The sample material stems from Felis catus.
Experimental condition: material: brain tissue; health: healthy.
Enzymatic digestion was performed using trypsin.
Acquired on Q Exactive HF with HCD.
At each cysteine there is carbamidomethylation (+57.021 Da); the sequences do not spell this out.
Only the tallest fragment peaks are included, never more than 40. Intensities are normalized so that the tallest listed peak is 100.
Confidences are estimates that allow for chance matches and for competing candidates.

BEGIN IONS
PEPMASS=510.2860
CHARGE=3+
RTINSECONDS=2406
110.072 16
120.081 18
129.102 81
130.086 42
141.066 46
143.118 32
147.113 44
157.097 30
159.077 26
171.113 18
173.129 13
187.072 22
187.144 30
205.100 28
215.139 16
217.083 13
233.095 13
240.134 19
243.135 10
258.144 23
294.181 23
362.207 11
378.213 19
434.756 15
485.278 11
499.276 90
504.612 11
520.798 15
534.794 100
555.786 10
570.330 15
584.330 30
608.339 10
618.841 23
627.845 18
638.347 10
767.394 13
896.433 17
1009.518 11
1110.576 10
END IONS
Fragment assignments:
147.113 y1
362.207 y3
378.213 b6++
434.756 b7++
499.276 b8++
534.794 b9++
584.330 b10++
627.845 b11++
129.102 y1-H2O
130.086 y1-NH3
258.144 y2-NH3
618.841 b11-H2O++
504.612 prec-NH3+++
143.118 AV-CO internal
171.113 AV internal
215.139 LE-CO internal
243.135 LE internal
Top hit: RRLEAELEAVSQK - high, 99%
Molecular formula: C64H113N21O22 | Calculated mass: 1527.8369 Da | Precursor mass error: -0.5 ppm | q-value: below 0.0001 | Protein match: CAP-Gly domain containing linker protein 2 (CLIP2, A0ABI8A3S8) | Taxon: Felis catus